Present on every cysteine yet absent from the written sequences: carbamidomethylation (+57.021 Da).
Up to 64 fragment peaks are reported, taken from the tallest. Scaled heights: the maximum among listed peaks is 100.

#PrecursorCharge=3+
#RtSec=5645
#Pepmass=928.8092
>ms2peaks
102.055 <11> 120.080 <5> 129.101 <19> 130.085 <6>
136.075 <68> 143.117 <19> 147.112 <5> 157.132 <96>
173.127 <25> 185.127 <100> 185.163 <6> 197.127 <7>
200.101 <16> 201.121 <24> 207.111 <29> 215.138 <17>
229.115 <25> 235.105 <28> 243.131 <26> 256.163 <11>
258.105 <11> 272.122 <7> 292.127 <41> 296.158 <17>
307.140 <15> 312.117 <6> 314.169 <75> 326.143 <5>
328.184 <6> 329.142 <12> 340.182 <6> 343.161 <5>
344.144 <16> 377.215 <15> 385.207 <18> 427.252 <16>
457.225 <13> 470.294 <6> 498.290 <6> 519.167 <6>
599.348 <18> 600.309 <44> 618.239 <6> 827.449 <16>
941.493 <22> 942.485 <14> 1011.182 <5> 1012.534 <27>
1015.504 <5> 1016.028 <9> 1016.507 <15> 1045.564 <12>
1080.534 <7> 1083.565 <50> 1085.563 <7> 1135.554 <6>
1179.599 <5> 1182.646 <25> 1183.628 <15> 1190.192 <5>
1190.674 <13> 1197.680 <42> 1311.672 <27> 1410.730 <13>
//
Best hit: ALELAQEYDLDLVEVAANARPPVCK
Est. probability: 99%
Modified residues: only the fixed ones
Formula: C122H198N32O40S
Bond coverage: 15 of 24
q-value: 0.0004
Protein match: Translation initiation factor IF-3 (infC, O88060)
Location: 34-58
Organism: Streptomyces coelicolor
Annotated peaks: 102.06 is E immonium; 129.10 is y1-H2O; 130.09 is y1-NH3; 136.08 is Y immonium; 147.11 is y1; 157.13 is a2; 185.13 is b2; 197.13 is int. PV; 200.10 is int. AQ; 201.12 is int. DL-CO; 215.14 is int. LE-CO; 229.12 is int. DL; 243.13 is int. LE; 258.11 is int. QE; 296.16 is b3-H2O; 307.14 is y2; 314.17 is b3; 328.18 is int. DLV; 329.14 is int. AQE; 344.14 is int. DLD; 427.25 is b4; 457.23 is int. DLDL; 470.29 is a5; 498.29 is b5; 600.31 is y5; 827.45 is y7; 941.49 is y8; 1012.53 is y9; 1015.50 is y18^2; 1083.57 is y10; 1135.55 is y20-NH3^2; 1179.60 is y21^2; 1182.65 is y11; 1311.67 is y12; 1410.73 is y13

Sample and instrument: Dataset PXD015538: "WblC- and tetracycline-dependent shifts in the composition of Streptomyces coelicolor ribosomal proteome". Species sampled: Streptomyces coelicolor A3(2). The study tests whether the antibiotic-responsive transcription factor WblC (WhiB7) changes the protein composition of ribosomes during tetracycline stress in Streptomyces coelicolor. 70S ribosome fractions from untreated wild type, tetracycline-treated wild type and tetracycline-treated ΔwblC cells were compared by label-free quantitative proteomics. Recorded for this sample: strain: A3(2); material: 70S ribosome fraction; genotype: wblC deletion mutant; treatment: tetracycline; dose: 0.25 µg/ml; time: 2 h. For digestion, trypsin was used. Measured on Q Exactive (HCD).